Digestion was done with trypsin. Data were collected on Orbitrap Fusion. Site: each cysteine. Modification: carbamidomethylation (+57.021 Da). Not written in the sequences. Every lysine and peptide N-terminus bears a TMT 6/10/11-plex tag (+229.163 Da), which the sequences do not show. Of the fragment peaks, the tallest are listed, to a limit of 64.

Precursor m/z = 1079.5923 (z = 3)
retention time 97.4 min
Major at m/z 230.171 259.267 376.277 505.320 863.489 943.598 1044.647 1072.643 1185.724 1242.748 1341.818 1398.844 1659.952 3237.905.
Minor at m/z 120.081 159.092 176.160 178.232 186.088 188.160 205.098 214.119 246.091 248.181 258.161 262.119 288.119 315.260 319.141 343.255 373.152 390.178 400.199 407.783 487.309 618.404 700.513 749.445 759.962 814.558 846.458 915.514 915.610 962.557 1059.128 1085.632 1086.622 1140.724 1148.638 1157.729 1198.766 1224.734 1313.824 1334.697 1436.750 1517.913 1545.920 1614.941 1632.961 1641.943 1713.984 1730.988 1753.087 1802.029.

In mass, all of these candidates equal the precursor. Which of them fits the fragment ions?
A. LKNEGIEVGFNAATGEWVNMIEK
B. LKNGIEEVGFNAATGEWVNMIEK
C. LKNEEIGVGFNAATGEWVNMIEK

C, which is LKNEEIGVGFNAATGEWVNMIEK. Matched fragment ions of the b and y series: 20 for A, 19 for B and 22 for C.

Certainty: high, 99%
Annotation: 376.277 [y1]; 505.320 [y2]; 618.404 [y3]; 749.445 [y4]; 863.489 [y5]; 962.557 [y6]; 1148.638 [y7]; 1334.697 [y9]; 343.255 [b1]; 700.513 [b2]; 814.558 [b3]; 407.783 [b3++]; 943.598 [b4]; 1072.643 [b5]; 1185.724 [b6]; 1242.748 [b7]; 1341.818 [b8]; 1398.844 [b9]; 1545.920 [b10]; 1659.952 [b11]; 1730.988 [b12]; 1802.029 [b13]; 487.309 [y2-H2O]; 846.458 [y5-NH3]; 1224.734 [b7-H2O]; 1641.943 [b11-H2O]; 315.260 [a1]; 915.610 [a4]; 1044.647 [a5]; 1157.729 [a6]; 1313.824 [a8]; 1517.913 [a10]; 186.088 [int. NA]; 205.098 [int. GF]; 214.119 [int. VN]; 246.091 [int. NM]; 262.119 [int. FN]; 288.119 [int. TGE]; 319.141 [int. GFN]; 373.152 [int. GEW]; 390.178 [int. GFNA]; 400.199 [int. WVN]; 120.081 [imm(F)]; 159.092 [imm(W)]; 230.171 [whole tag]